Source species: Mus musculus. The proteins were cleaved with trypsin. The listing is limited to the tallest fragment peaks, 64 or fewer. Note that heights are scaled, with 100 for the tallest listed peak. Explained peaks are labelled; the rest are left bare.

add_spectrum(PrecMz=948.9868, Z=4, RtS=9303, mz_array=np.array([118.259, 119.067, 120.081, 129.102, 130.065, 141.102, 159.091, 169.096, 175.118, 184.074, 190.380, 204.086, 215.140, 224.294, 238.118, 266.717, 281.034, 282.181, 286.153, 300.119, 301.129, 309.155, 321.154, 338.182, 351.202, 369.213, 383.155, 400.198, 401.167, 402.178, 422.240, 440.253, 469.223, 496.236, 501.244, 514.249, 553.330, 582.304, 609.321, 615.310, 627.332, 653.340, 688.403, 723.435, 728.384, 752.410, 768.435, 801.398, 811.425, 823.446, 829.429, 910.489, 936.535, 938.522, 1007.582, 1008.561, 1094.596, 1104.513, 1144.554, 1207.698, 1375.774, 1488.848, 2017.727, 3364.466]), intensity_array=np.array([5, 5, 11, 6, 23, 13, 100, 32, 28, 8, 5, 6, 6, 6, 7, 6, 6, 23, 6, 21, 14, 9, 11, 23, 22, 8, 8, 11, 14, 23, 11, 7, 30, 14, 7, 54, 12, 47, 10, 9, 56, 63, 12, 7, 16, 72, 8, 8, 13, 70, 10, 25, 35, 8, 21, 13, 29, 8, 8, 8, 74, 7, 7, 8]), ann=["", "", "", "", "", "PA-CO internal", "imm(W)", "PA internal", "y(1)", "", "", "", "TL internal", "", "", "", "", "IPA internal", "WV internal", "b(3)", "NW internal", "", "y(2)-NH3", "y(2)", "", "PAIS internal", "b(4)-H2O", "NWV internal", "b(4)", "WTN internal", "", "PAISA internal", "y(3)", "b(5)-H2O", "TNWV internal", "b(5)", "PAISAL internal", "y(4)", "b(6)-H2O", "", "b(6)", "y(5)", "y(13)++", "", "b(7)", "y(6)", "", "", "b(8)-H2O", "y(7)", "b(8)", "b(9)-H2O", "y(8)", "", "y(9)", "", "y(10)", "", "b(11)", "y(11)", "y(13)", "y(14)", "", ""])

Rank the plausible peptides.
{"PSDTLITTVESNSSWWTNWVIPAISALAVALMYR": 0.99}

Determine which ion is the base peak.
At m/z 159.091: imm(W), corresponding to the immonium ion of tryptophan.